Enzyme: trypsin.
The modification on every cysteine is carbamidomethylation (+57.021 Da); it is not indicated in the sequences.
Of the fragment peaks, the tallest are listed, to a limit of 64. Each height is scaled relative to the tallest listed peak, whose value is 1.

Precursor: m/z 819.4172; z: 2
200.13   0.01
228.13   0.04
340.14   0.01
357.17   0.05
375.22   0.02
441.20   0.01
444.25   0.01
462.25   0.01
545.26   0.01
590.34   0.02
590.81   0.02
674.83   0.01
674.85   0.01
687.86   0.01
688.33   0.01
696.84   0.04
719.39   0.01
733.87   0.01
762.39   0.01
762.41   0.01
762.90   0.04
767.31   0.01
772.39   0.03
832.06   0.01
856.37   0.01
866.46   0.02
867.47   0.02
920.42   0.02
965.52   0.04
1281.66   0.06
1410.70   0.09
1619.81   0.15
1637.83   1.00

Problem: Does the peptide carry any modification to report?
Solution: No, none to report.

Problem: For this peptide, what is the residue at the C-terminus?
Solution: Lysine, symbol K.

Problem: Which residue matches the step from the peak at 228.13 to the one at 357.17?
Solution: The gap amounts to 129.04; the matching residue is glutamate (E) at residue mass 129.04.

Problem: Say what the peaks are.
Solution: 1637.83 is parent; 1410.70 is y12; 1281.66 is y11; 357.17 is b3; 965.52 is y8; 696.84 is b12++; 228.13 is b2; 772.39 is b7; 866.46 is y7; 590.34 is y5; 375.22 is y3; 590.81 is y10++; 441.20 is b4-NH3; 762.39 is y13++; 444.25 is y4-H2O; 462.25 is y4; 688.33 is b12-NH3++; 719.39 is y6; 545.26 is b5

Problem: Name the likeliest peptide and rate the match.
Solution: NIETSQVFEKSEVK
Estimated confidence: 99%

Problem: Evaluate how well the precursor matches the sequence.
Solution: With a calculated m/z of 819.4227, the error comes to -6.7 ppm.

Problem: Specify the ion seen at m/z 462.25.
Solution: m/z 462.25: y4, the last 4 residues (SEVK), charge 1+.